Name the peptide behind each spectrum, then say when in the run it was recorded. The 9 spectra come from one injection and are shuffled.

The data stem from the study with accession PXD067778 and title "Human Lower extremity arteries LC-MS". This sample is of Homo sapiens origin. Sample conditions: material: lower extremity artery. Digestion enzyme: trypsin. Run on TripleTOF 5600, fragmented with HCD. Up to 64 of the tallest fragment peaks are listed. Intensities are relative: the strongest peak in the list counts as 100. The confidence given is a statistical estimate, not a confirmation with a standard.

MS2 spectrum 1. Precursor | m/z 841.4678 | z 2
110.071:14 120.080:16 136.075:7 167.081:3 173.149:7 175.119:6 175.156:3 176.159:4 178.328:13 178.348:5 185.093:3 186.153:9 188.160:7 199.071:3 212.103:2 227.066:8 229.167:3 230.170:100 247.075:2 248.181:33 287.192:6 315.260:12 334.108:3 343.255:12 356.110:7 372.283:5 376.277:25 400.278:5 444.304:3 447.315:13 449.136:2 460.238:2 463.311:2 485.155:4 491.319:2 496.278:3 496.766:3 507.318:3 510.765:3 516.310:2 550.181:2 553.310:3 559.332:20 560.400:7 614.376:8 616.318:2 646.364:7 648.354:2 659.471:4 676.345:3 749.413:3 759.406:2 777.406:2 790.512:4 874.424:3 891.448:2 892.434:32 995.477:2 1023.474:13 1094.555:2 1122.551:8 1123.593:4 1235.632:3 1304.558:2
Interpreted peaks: 376.28 (y1 +K[TMT6plex]) | 447.32 (y2 +A) | 560.40 (y3 +L) | 659.47 (y4 +V) | 790.51 (y5 +M) | 343.26 (b1 +[TMT6plex]-L) | 444.30 (b2 +T) | 559.33 (b3 +D) | 646.36 (b4 +S) | 777.41 (b5 +M) | 892.43 (b6 +D) | 1023.47 (b7 +M) | 1122.55 (b8 +V) | 1235.63 (b9 +L) | 553.31 (y8-H2O++) | 874.42 (b6-H2O) | 315.26 (a1) | 749.41 (a5) | 995.48 (a7) | 1094.56 (a8) | 334.11 (internal-DSM) | 449.14 (internal-DSMD) | 230.17 (cleaved tag)
Possible peptides: {"[TMT6plex]-LTDSMDMVLAK[TMT6plex]": "99%"}
Retention time: 74.6 min

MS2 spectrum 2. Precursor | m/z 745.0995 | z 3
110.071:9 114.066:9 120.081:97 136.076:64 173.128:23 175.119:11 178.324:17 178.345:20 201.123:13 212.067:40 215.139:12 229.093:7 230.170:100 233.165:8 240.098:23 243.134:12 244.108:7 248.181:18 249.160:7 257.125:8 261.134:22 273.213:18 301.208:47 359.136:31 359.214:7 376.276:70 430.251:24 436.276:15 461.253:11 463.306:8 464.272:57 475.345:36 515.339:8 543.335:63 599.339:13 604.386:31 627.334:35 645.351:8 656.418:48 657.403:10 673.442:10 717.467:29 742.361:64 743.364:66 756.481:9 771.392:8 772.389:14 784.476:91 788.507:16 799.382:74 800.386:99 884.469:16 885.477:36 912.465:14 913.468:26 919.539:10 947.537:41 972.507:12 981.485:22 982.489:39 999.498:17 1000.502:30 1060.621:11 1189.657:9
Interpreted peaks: 376.28 (y1 +K[TMT6plex]) | 475.35 (y2 +V) | 604.39 (y3 +E) | 717.47 (y4 +L) | 788.51 (y5 +A) | 359.21 (b1 +[TMT6plex]-E) | 430.25 (b2 +A) | 543.34 (b3 +L) | 656.42 (b4 +L) | 784.48 (b5 +Q) | 947.54 (b6 +Y) | 1060.62 (b7 +L) | 1189.66 (b8 +E) | 515.34 (a3) | 756.48 (a5) | 919.54 (a6) | 136.08 (imm Y) | 230.17 (cleaved tag)
Possible peptides: {"[TMT6plex]-EALLQYLEQQALEVK[TMT6plex]": "99%"}
Retention time: 89.4 min

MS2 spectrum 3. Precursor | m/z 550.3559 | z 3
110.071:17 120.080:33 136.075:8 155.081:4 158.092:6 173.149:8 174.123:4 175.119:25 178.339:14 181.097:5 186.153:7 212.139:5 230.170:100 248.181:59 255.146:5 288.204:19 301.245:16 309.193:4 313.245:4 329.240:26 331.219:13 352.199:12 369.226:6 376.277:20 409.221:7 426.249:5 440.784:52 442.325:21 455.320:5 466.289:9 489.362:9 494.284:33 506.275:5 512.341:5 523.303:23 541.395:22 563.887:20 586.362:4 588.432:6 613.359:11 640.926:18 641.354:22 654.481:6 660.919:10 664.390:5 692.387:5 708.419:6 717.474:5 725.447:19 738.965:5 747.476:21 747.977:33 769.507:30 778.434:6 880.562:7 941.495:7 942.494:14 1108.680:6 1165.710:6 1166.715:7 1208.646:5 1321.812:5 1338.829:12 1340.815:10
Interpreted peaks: 175.12 (y1 +R) | 369.23 (y3 +PP) | 426.25 (y4 +G) | 523.30 (y5 +P) | 880.56 (y6 +K[TMT6plex]) | 440.78 (y6++) | 1108.68 (y8 +LD) | 660.92 (y10++ +LV) | 329.24 (b1 +[TMT6plex]-V) | 442.33 (b2 +L) | 541.40 (b3 +V) | 654.48 (b4 +L) | 769.51 (b5 +D) | 563.89 (b6++ +K[TMT6plex]) | 640.93 (b8++ +PG) | 158.09 (y1-NH3) | 255.15 (y2-NH3) | 352.20 (y3-NH3) | 409.22 (y4-NH3) | 506.28 (y5-NH3) | 301.25 (a1) | 512.34 (internal-K[TMT6plex]PG) | 230.17 (cleaved tag)
Possible peptides: {"[TMT6plex]-VLVLDK[TMT6plex]PGPPR": "99%"}
Retention time: 55.1 min

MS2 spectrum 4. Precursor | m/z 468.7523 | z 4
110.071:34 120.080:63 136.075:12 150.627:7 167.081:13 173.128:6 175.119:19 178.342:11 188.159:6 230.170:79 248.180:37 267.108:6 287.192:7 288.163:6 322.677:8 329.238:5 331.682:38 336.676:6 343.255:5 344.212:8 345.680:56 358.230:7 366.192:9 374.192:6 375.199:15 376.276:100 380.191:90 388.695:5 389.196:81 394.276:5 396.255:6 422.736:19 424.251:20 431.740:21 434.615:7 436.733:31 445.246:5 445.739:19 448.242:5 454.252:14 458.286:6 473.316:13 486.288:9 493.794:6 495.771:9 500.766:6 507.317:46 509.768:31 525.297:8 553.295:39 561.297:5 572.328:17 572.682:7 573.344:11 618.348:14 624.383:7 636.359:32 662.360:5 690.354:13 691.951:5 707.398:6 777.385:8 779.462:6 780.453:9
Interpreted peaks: 376.28 (y1 +K[TMT6plex]) | 507.32 (y2 +M) | 636.36 (y3 +E) | 707.40 (y4 +A) | 287.19 (b1 +[TMT6plex]-G) | 424.25 (b2 +H) | 553.30 (b3 +E) | 690.35 (b4 +H) | 345.68 (b4++) | 777.39 (b5 +S) | 389.20 (b5++) | 445.74 (b6++ +I) | 509.77 (b7++ +Q) | 618.35 (y3-H2O) | 336.68 (b4-H2O++) | 380.19 (b5-H2O++) | 436.73 (b6-H2O++) | 500.77 (b7-H2O++) | 396.26 (a2) | 525.30 (a3) | 662.36 (a4) | 267.11 (internal-HE) | 110.07 (imm H) | 120.08 (imm F) | 230.17 (cleaved tag)
Possible peptides: {"[TMT6plex]-GHEHSIQFAEMK[TMT6plex]": "99%"}
Retention time: 39.7 min

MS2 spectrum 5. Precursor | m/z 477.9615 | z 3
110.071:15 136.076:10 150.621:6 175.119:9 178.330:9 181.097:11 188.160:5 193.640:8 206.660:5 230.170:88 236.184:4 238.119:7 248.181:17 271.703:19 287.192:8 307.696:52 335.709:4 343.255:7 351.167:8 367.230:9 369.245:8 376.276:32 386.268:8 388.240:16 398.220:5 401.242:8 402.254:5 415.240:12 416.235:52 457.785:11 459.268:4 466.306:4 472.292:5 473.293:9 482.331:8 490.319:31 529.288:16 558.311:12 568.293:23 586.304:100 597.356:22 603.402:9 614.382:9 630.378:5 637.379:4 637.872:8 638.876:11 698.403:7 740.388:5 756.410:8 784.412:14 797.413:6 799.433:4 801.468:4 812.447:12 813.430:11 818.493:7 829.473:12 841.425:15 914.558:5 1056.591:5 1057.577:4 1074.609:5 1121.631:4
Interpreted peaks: 376.28 (y1 +K[TMT6plex]) | 490.32 (y2 +N) | 603.40 (y3 +L) | 818.49 (y5 +TN) | 386.27 (b1 +[TMT6plex]-R) | 193.64 (b1++) | 614.38 (b3 +ID) | 307.70 (b3++) | 829.47 (b5 +TN) | 415.24 (b5++) | 1056.59 (b7 +LN) | 473.29 (y2-NH3) | 801.47 (y5-NH3) | 482.33 (b2-NH3) | 597.36 (b3-NH3) | 698.40 (b4-NH3) | 812.45 (b5-NH3) | 230.17 (cleaved tag)
Possible peptides: {"[TMT6plex]-RIDTNLNK[TMT6plex]": "99%"}
Retention time: 36.9 min

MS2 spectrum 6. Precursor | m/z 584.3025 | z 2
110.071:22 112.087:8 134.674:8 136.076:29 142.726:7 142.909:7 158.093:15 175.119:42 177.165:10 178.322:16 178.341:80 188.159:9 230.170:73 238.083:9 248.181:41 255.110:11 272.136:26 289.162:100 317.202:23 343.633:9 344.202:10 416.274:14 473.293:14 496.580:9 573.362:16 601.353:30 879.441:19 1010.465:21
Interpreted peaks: 175.12 (y1 +R) | 289.16 (y2 +N) | 317.20 (b1 +[TMT6plex]-S) | 416.27 (b2 +V) | 473.29 (b3 +G) | 601.35 (b4 +Q) | 879.44 (b6 +YD) | 158.09 (y1-NH3) | 272.14 (y2-NH3) | 112.09 (imm R-NH3) | 136.08 (imm Y) | 230.17 (cleaved tag)
Possible peptides: {"[TMT6plex]-SVGQYDNR": "99%"}
Retention time: 26.1 min

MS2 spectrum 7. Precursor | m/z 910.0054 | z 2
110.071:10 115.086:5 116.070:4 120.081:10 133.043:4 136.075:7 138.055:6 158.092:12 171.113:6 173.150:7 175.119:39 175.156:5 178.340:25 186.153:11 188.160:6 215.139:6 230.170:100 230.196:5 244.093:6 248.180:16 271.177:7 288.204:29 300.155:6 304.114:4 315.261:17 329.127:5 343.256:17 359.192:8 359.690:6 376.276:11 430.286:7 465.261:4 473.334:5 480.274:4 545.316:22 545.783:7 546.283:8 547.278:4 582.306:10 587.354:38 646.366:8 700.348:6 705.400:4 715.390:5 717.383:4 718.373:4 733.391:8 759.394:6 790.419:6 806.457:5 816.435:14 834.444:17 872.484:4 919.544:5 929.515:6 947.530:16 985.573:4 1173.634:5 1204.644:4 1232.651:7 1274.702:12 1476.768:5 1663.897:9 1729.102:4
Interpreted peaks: 175.12 (y1 +R) | 288.20 (y2 +L) | 587.35 (y5 +AVE) | 759.39 (y7 +GD) | 872.48 (y8 +I) | 985.57 (y9 +L) | 1173.63 (y11 +ST) | 1274.70 (y12 +T) | 1476.77 (y14 +SD) | 343.26 (b1 +[TMT6plex]-L) | 430.29 (b2 +S) | 545.32 (b3 +D) | 646.37 (b4 +T) | 733.39 (b5 +S) | 834.44 (b6 +T) | 947.53 (b7 +L) | 1232.65 (b10 +IGD) | 158.09 (y1-NH3) | 271.18 (y2-NH3) | 715.39 (b5-H2O) | 816.44 (b6-H2O) | 929.52 (b7-H2O) | 315.26 (a1) | 705.40 (a5) | 171.11 (internal-IG) | 215.14 (internal-TL) | 244.09 (internal-GDA) | 300.16 (internal-AVE) | 304.11 (internal-SDT) | 230.17 (cleaved tag)
Possible peptides: {"[TMT6plex]-LSDTSTLIGDAVELR": "99%"}
Retention time: 78.0 min

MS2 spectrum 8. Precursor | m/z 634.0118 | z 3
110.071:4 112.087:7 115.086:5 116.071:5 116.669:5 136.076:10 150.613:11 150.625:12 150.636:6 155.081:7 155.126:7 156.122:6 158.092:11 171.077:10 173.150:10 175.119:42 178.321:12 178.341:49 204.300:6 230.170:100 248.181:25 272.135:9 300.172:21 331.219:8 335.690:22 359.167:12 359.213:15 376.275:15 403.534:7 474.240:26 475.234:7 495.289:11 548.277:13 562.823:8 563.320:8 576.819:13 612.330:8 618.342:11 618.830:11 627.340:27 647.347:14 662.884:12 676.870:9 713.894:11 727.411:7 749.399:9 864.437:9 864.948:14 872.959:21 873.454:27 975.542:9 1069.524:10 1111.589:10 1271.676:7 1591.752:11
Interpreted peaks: 175.12 (y1 +R) | 548.28 (y5) | 647.35 (y6 +V) | 1069.52 (y10) | 713.89 (y11++ +K[TMT6plex]) | 359.21 (b1 +[TMT6plex]-E) | 474.24 (b2 +D) | 495.29 (b5++ +K[TMT6plex]GT) | 576.82 (b6++ +Y) | 627.34 (b7++ +T) | 676.87 (b8++ +V) | 158.09 (y1-NH3) | 272.14 (y2-NH3) | 359.17 (y3-NH3) | 618.34 (b7-H2O++) | 618.83 (b7-NH3++) | 331.22 (a1) | 112.09 (imm R-NH3) | 136.08 (imm Y) | 230.17 (cleaved tag)
Possible peptides: {"[TMT6plex]-EDK[TMT6plex]GTYTVTASNR": "99%"}
Retention time: 33.0 min

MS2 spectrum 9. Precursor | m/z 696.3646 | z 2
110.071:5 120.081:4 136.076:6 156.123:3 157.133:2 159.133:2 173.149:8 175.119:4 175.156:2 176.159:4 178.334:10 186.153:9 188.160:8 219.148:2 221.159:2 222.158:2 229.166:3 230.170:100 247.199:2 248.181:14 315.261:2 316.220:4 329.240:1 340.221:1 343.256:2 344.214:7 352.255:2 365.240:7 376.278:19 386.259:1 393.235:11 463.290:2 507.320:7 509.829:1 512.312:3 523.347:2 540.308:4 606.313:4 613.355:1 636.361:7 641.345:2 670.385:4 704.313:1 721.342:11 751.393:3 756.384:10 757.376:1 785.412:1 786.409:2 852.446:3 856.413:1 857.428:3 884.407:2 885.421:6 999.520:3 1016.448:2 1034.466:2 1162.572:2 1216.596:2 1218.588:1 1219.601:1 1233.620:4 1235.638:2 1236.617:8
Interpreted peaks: 376.28 (y1 +K[TMT6plex]) | 507.32 (y2 +M) | 636.36 (y3 +E) | 751.39 (y4 +D) | 852.45 (y5 +T) | 999.52 (y6 +F) | 393.24 (b1 +[TMT6plex]-Y) | 540.31 (b2 +F) | 641.35 (b3 +T) | 756.38 (b4 +D) | 885.42 (b5 +E) | 1016.45 (b6 +M) | 365.24 (a1) | 512.31 (a2) | 613.36 (a3) | 857.43 (a5) | 120.08 (imm F) | 136.08 (imm Y) | 230.17 (cleaved tag)
Possible peptides: {"[TMT6plex]-YFTDEMK[TMT6plex]": "90%"}
Probably co-isolated: [TMT6plex]-NFDDYMK[TMT6plex] [z=2] - 606.31 (b3) | 670.39 (y3) | 721.34 (b4) | 785.41 (y4) | 884.41 (b5)
Retention time: 59.3 min